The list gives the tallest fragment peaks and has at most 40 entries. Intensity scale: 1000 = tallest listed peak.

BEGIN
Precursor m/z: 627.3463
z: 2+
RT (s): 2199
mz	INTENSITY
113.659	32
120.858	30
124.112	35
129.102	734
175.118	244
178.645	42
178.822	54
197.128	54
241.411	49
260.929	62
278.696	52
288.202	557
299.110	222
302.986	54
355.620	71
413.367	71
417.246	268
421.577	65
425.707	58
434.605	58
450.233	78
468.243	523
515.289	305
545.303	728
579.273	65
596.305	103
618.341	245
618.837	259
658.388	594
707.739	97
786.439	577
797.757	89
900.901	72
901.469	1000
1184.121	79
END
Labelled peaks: y1 (175.118) | y2 (288.202) | y3 (417.246) | y4 (545.303) | y5 (658.388) | y6 (786.439) | y7 (901.469) | y8(2+) (515.289) | b4 (468.243) | b5 (596.305) | b4-18 (450.233) | b5-17 (579.273) | a2 (197.128) | parent-18(2+) (618.341) | parent-17(2+) (618.837)
Sequence: (pyro)-QLKDQLQEIR
Assignment confidence: 99%
Theoretical neutral mass: 1252.6776 Da
Error: +0.4 ppm
Precursor neutral mass: 1252.678 Da

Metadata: Taxon: Homo sapiens. The protease here was trypsin. How were the ions fragmented? By HCD.